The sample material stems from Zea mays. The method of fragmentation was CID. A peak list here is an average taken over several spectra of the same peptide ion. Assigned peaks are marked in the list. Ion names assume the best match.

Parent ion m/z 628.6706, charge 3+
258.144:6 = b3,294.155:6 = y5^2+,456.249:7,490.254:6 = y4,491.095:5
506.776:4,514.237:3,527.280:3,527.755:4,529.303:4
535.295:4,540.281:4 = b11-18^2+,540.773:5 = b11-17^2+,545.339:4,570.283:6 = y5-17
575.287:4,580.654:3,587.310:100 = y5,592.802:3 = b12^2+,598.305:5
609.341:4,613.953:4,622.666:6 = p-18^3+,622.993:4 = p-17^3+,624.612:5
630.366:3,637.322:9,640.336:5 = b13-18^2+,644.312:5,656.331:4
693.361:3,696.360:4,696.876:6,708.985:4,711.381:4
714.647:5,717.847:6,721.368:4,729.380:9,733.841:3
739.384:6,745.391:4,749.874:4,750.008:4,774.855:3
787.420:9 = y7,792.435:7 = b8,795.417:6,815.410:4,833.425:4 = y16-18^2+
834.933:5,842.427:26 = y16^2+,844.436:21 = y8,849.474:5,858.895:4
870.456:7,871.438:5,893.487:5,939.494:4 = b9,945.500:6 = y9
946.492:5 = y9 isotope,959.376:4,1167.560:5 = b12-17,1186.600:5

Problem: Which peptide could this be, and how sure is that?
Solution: SLGLGHNLFTGSLPDSLR
Posterior probability: 0.99

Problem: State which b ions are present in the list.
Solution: b3, b8, b9 and b12.